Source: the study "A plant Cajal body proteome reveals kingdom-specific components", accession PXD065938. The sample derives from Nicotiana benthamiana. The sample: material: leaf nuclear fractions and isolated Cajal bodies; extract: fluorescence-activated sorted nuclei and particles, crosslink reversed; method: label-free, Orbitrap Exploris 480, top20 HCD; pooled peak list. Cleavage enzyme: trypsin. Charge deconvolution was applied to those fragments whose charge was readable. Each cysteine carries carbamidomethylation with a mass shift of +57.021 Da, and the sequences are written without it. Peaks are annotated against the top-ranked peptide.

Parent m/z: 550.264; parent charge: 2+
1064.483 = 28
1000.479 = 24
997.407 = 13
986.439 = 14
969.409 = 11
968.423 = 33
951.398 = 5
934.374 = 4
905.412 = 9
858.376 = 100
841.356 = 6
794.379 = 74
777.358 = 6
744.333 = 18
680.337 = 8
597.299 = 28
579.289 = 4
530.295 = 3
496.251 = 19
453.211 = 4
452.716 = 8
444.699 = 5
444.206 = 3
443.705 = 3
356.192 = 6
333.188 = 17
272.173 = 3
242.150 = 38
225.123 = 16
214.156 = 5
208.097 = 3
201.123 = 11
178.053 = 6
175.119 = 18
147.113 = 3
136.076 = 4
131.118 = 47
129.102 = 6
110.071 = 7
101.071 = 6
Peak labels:
- 175.119: y1
- 333.188: y3
- 496.251: y4
- 597.299: y5
- 744.333: y6
- 858.376: y7
- 986.439: y8
- 242.150: b2
- 356.192: b3
- 579.289: y5-H2O
- 680.337: y6-CH4SO
- 794.379: y7-CH4SO
- 841.356: y7-NH3
- 968.423: y8-H2O
- 969.409: y8-NH3
- 225.123: b2-NH3
- 214.156: a2
- 101.071: Imm-Q
- 136.076: Imm-Y
Match: LQNM[Oxidation]TYSAR (prob. 99%)
Monoisotopic mass: 1098.5128 Da
Intensity explained: 68%
Backbone bonds with an ion: 7 of 8
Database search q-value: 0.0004
Neutral mass: 1098.513 Da
Order taken from the database: S7-A8